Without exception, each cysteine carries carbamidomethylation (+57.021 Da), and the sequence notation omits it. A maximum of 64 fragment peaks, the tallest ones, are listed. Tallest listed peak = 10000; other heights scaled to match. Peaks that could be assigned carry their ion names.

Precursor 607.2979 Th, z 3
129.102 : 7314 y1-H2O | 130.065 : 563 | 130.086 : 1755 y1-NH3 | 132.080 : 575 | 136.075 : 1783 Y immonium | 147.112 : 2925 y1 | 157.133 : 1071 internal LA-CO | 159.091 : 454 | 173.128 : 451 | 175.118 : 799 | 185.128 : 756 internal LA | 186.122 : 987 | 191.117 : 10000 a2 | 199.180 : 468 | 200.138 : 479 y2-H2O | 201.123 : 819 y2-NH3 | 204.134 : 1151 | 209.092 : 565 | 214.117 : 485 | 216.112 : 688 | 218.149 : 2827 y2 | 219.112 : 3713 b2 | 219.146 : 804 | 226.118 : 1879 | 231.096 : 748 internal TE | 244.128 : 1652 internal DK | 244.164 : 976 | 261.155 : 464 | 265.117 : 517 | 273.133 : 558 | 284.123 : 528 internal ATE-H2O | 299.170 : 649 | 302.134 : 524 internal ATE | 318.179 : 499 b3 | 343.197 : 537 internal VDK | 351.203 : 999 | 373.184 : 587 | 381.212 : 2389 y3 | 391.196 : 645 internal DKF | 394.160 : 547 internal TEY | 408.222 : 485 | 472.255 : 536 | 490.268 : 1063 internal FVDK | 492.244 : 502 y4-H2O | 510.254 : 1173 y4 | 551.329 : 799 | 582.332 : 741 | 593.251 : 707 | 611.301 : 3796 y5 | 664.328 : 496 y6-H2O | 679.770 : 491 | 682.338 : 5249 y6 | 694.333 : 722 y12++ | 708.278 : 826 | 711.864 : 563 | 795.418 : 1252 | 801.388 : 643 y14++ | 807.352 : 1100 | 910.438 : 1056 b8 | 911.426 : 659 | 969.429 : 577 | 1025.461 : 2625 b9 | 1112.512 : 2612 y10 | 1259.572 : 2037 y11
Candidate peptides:
* AFVDKFSDDLATEYAK [confident]
Formula: C83H122N18O28
Monoisotopic mass: 1818.8676 Da
Bond coverage: 13 of 15
Protein: AAEL009634-PC (AaeL_AAEL009634, A6KVR5)
Observed mass: 1818.872 Da

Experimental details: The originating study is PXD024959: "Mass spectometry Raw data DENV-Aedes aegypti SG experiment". Species in the dataset: Aedes aegypti and Dengue virus. Enzymatic digestion was performed using trypsin.